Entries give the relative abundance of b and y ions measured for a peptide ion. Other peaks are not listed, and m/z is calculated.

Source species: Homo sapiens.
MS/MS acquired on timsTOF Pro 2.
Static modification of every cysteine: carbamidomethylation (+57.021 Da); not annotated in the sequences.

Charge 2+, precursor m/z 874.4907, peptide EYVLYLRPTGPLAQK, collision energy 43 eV
BEGIN PEAKS
> 275.171 -> 492 <y2+>
> 293.113 -> 417 <b2+>
> 346.208 -> 703 <y3+>
> 392.182 -> 592 <b3+>
> 459.293 -> 999 <y4+>
> 505.266 -> 251 <b4+>
> 556.345 -> 457 <y5+>
> 613.367 -> 246 <y6+>
> 668.329 -> 738 <b5+>
> 781.413 -> 367 <b6+>
> 811.467 -> 582 <y8+>
> 937.514 -> 236 <b7+>
> 967.568 -> 336 <y9+>
> 1080.652 -> 286 <y10+>
> 1192.636 -> 321 <b10+>
> 1243.716 -> 226 <y11+>
> 1356.800 -> 95 <y12+>
> 1455.868 -> 231 <y13+>
> 1473.810 -> 301 <b13+>
> 1601.869 -> 146 <b14+>
END PEAKS

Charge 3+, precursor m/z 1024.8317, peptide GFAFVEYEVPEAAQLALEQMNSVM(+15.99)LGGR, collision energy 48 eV
BEGIN PEAKS
> 402.246 -> 653 <y4+>
> 423.203 -> 707 <b4+>
> 522.271 -> 507 <b5+>
> 549.281 -> 507 <y5+>
> 554.766 -> 307 <y10++>
> 648.350 -> 384 <y6+>
> 651.314 -> 592 <b6+>
> 735.382 -> 815 <y7+>
> 814.377 -> 223 <b7+>
> 849.425 -> 584 <y8+>
> 943.420 -> 461 <b8+>
> 980.465 -> 284 <y9+>
> 1016.004 -> 530 <y19++>
> 1042.488 -> 599 <b9+>
> 1065.538 -> 707 <y20++>
> 1108.524 -> 284 <y10+>
> 1237.566 -> 138 <y11+>
> 1339.620 -> 69 <b12+>
> 1421.688 -> 999 <y13+>
END PEAKS

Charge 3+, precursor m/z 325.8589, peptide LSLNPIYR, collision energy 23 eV
BEGIN PEAKS
> 331.685 -> 907 <y5++>
> 338.182 -> 434 <y2+>
> 388.227 -> 478 <y6++>
> 431.743 -> 418 <y7++>
> 451.266 -> 163 <y3+>
> 525.303 -> 999 <b5+>
> 548.319 -> 49 <y4+>
> 662.362 -> 608 <y5+>
> 775.446 -> 255 <y6+>
END PEAKS

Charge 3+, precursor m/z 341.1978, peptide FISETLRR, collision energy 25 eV
BEGIN PEAKS
> 222.656 -> 355 <y3++>
> 273.180 -> 476 <y4++>
> 331.220 -> 218 <y2+>
> 337.701 -> 365 <y5++>
> 381.217 -> 332 <y6++>
> 437.759 -> 999 <y7++>
> 444.304 -> 255 <y3+>
> 545.352 -> 312 <y4+>
> 674.394 -> 198 <y5+>
> 761.426 -> 510 <y6+>
END PEAKS

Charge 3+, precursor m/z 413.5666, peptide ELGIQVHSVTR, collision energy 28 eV
BEGIN PEAKS
> 300.155 -> 607 <b3+>
> 300.167 -> 271 <y5++>
> 375.235 -> 220 <y3+>
> 413.730 -> 474 <y7++>
> 462.267 -> 999 <y4+>
> 498.783 -> 469 <y9++>
> 599.326 -> 542 <y5+>
> 698.394 -> 556 <y6+>
> 826.453 -> 336 <y7+>
END PEAKS

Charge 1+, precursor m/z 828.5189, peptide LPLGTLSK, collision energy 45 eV
BEGIN PEAKS
> 324.228 -> 999 <b3+>
> 381.250 -> 783 <b4+>
> 505.298 -> 597 <y5+>
> 618.382 -> 425 <y6+>
> 682.413 -> 380 <b7+>
END PEAKS

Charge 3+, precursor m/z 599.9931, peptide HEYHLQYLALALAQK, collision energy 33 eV
BEGIN PEAKS
> 267.109 -> 281 <b2+>
> 275.171 -> 309 <y2+>
> 340.661 -> 510 <b5++>
> 346.208 -> 198 <y3+>
> 404.690 -> 999 <b6++>
> 414.271 -> 325 <y8++>
> 430.172 -> 210 <b3+>
> 459.293 -> 210 <y4+>
> 486.222 -> 278 <b7++>
> 530.330 -> 396 <y5+>
> 542.764 -> 353 <b8++>
> 567.231 -> 504 <b4+>
> 578.283 -> 158 <b9++>
> 634.825 -> 359 <b10++>
> 643.414 -> 223 <y6+>
> 670.343 -> 309 <b11++>
> 680.315 -> 683 <b5+>
> 684.904 -> 368 <y12++>
> 714.451 -> 829 <y7+>
> 726.885 -> 226 <b12++>
> 762.404 -> 300 <b13++>
> 766.435 -> 291 <y13++>
> 808.374 -> 507 <b6+>
> 827.535 -> 216 <y8+>
> 971.437 -> 337 <b7+>
> 990.598 -> 102 <y9+>
> 1084.521 -> 263 <b8+>
> 1118.657 -> 170 <y10+>
> 1155.558 -> 189 <b9+>
> 1268.642 -> 136 <b10+>
END PEAKS

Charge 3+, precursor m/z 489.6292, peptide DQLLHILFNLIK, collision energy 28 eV
BEGIN PEAKS
> 244.093 -> 462 <b2+>
> 260.197 -> 399 <y2+>
> 373.281 -> 356 <y3+>
> 430.784 -> 48 <y7++>
> 487.324 -> 670 <y4+>
> 499.313 -> 531 <y8++>
> 555.855 -> 999 <y9++>
> 607.320 -> 313 <b5+>
> 612.397 -> 718 <y10++>
> 634.392 -> 957 <y5+>
> 676.427 -> 361 <y11++>
> 720.404 -> 340 <b6+>
> 747.476 -> 877 <y6+>
> 860.560 -> 441 <y7+>
> 997.619 -> 122 <y8+>
> 1094.599 -> 223 <b9+>
END PEAKS

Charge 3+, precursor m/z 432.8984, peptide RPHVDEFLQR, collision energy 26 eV
BEGIN PEAKS
> 245.648 -> 785 <b4++>
> 254.161 -> 479 <b2+>
> 303.161 -> 508 <b5++>
> 303.178 -> 502 <y2+>
> 367.683 -> 554 <b6++>
> 391.220 -> 399 <b3+>
> 416.262 -> 999 <y3+>
> 497.759 -> 52 <b8++>
> 522.267 -> 566 <y8++>
> 563.330 -> 491 <y4+>
> 605.315 -> 191 <b5+>
> 692.373 -> 572 <y5+>
> 734.358 -> 583 <b6+>
> 807.400 -> 716 <y6+>
> 881.426 -> 289 <b7+>
> 906.468 -> 485 <y7+>
> 994.510 -> 525 <b8+>
END PEAKS